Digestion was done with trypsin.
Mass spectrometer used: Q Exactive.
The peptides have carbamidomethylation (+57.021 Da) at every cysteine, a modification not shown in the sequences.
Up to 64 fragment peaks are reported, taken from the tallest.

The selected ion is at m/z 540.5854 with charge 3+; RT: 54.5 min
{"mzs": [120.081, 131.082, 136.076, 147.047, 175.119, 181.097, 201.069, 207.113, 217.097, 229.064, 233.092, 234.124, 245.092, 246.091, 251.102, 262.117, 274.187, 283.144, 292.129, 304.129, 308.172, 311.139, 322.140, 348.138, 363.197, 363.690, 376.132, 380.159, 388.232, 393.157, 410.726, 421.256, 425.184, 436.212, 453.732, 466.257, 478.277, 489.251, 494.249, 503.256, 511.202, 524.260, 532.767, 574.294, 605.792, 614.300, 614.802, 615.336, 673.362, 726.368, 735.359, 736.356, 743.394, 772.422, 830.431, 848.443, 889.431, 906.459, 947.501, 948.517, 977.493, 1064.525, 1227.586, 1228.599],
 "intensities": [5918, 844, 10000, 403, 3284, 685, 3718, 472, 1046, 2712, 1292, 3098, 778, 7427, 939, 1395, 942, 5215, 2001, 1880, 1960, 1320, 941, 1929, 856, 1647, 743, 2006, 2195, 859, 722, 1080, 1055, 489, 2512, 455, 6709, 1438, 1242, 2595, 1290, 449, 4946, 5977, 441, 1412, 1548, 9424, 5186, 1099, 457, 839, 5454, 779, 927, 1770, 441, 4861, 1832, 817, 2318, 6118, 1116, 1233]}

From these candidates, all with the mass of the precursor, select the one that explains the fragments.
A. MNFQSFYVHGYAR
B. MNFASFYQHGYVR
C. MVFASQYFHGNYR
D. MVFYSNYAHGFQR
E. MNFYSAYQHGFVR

Choice E, MNFYSAYQHGFVR. b and y ions matched in the spectrum: 6 for A, 6 for B, 1 for C, 1 for D and 17 for E.

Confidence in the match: 99%
Interpreted peaks: 175.12 y1 +R, 274.19 y2 +V, 421.26 y3 +F, 478.28 y4 +G, 615.34 y5 +H, 308.17 y5++, 743.39 y6 +Q, 906.46 y7 +Y, 453.73 y7++, 977.49 y8 +A, 489.25 y8++, 1064.53 y9 +S, 532.77 y9++, 1227.59 y10 +Y, 614.30 y10++, 246.09 b2 +MN, 393.16 b3 +F, 726.37 y6-NH3, 363.69 y6-NH3++, 889.43 y7-NH3, 229.06 b2-NH3, 376.13 b3-NH3, 233.09 internal YS-H2O, 234.12 internal NF-CO, 251.10 internal YS, 262.12 internal NF, 283.14 internal FY-CO, 292.13 internal YQ, 304.13 internal YSA-H2O, 311.14 internal FY, 322.14 internal YSA, 425.18 internal NFY, 120.08 Imm-F, 136.08 Imm-Y, 614.80 y10++ 13C, 1228.60 y10 13C
Probable co-eluting peptide: GWLHPGSIVVADNVR, 3+, precursor 540.63. Ions: 388.23 y3, 494.25 b4, 503.26 y4, 574.29 y5, 673.36 y6, 735.36 b7, 772.42 y7, 848.44 b8, 947.50 b9